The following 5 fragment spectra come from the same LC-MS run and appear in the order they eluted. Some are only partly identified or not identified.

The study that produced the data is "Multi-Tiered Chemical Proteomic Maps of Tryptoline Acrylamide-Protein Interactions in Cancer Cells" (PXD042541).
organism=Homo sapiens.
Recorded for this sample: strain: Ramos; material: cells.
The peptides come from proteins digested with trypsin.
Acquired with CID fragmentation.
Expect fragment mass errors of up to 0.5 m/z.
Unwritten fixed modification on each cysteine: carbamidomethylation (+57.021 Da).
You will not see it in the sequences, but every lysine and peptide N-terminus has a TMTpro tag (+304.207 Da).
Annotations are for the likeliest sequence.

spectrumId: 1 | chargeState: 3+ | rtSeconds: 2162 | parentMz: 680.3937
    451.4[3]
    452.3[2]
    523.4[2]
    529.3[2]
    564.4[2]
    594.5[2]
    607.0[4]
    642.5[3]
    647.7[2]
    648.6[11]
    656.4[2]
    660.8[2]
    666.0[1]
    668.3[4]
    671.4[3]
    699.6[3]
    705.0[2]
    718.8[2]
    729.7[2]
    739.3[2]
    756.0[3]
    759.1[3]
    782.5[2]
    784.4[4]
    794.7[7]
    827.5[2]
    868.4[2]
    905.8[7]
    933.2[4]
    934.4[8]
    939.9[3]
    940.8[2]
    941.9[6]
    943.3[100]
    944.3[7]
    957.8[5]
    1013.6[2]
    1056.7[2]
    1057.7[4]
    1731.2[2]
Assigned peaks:
642.5  y6
827.5  y8 +GQ
1013.6  y10 +GE
759.1  y12++ +AK
794.7  y13++ +A
594.5  b3 +FAA
607.0  b6++ +KGE
699.6  b8++ +GQ
756.0  b9++ +L
784.4  b10++ +G
933.2  b13++ +PAE
Sequence: FAAKGEGQLGPAER, 98%
Source protein: Elongation factor 2 (EEF2, P13639); Location: 236-249; Order taken from the database: G5-E6, G7-Q8, P11-E13

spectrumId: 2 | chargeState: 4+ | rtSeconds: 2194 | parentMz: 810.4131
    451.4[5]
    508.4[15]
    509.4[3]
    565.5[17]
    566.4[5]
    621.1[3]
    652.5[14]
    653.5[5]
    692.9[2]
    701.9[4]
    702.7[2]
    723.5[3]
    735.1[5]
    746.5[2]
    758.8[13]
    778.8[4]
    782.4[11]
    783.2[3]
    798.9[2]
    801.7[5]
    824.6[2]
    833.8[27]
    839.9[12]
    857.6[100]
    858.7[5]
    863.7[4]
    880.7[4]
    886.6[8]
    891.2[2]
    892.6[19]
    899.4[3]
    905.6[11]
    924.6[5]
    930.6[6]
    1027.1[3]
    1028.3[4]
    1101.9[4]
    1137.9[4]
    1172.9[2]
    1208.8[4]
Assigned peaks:
451.4  y1 +K
508.4  y2 +G
565.5  y3 +G
652.5  y4 +S
723.5  y5 +A
824.6  y6 +T
880.7  b20++
1101.9  b26++
833.8  y17-H2O++ or y17-NH3++
509.4  y2 iso1
566.4  y3 iso1
653.5  y4 iso1
Sequence: HGGGGGGGSGPSAGSGGGGFGGSAAVAAATASGGK, 90%
Source protein: Polycomb protein SUZ12 (SUZ12, Q15022); Location: 6-40; Order taken from the database: H1-F20, G21-V26

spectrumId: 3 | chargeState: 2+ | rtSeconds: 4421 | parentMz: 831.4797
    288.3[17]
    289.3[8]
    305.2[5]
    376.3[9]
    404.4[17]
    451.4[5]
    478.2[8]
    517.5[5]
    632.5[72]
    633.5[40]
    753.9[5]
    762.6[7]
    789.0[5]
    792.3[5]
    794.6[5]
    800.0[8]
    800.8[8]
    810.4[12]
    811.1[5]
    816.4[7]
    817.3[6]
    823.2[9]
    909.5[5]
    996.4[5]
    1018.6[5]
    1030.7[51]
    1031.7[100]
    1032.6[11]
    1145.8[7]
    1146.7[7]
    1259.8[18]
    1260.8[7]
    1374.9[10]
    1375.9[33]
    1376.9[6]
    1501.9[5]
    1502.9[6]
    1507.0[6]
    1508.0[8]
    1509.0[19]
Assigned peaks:
288.3  y2 +LR
1030.7  y10
1145.8  y11 +D
404.4  b1 +V
517.5  b2 +I
632.5  b3 +D
800.8  b5 +PA
1259.8  b10
1374.9  b11 +D
376.3  a1
633.5  b3 iso1
1260.8  b10 iso1
Sequence: VIDPATATSVDLR, 60% / something else, 40%

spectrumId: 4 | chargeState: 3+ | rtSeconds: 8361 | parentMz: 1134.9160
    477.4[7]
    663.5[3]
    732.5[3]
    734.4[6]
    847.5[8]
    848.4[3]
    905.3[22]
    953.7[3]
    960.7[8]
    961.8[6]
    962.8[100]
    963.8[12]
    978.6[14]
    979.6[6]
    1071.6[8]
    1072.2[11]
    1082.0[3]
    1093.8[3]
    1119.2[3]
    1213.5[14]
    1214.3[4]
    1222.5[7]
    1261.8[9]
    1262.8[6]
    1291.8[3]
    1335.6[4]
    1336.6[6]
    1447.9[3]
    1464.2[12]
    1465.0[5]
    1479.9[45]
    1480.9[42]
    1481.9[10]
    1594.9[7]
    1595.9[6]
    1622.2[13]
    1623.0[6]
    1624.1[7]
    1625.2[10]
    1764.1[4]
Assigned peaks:
732.5  y7
978.6  y9 +FV
1093.8  y10 +D
1479.9  y14
1594.9  y15 +D
1071.6  y17++ +KD
1335.6  y21++
1464.2  y24++ +GAE
477.4  b2 +GD
734.4  b5 +GAE
847.5  b6 +L
1261.8  b9 +IWD
905.3  b11++ +KD
962.8  b12++ +D
1213.5  b17++ or y19-H2O++
848.4  b6 iso1
979.6  y9 iso1
1262.8  b9 iso1
1480.9  y14 iso1
1595.9  y15 iso1
Sequence: GDGAELIWDKDDPSAMDFVTSAANLR, 90%
Source protein: SUMO-activating enzyme subunit 2 (UBA2, Q9UBT2); Location: 337-362; Order taken from the database: G1-D2, G3-E5, I7-D9, K10-D11, P13-M16, F18-V19, T20-R26

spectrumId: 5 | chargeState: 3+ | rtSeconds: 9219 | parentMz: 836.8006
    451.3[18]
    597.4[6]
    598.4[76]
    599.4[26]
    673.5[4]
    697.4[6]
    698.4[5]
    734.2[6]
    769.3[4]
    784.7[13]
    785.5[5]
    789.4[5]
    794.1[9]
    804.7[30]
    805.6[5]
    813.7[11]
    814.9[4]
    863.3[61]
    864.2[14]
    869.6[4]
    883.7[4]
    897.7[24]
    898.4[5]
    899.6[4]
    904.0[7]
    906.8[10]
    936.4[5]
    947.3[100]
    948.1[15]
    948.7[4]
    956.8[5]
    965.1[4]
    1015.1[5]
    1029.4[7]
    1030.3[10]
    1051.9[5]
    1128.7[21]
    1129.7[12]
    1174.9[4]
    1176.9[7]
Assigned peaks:
451.3  y1 +K
598.4  y2 +F
697.4  y3 +V
784.7  y4 +S
883.7  y5 +V
785.5  b4
1128.7  b7 +ELT
813.7  b12++
863.3  b13++ +V
906.8  b14++ +S
804.7  b12-H2O++
897.7  b14-H2O++
947.3  b15-H2O++
599.4  y2 iso1
1129.7  b7 iso1
Sequence: TYTDELTPIESAVSVFK, 99%
Source protein: NADH dehydrogenase [ubiquinone] iron-sulfur protein 3, mitochondrial (NDUFS3, O75489); Location: 145-161; Order taken from the database: T1-D4, E5-T7, P8-A12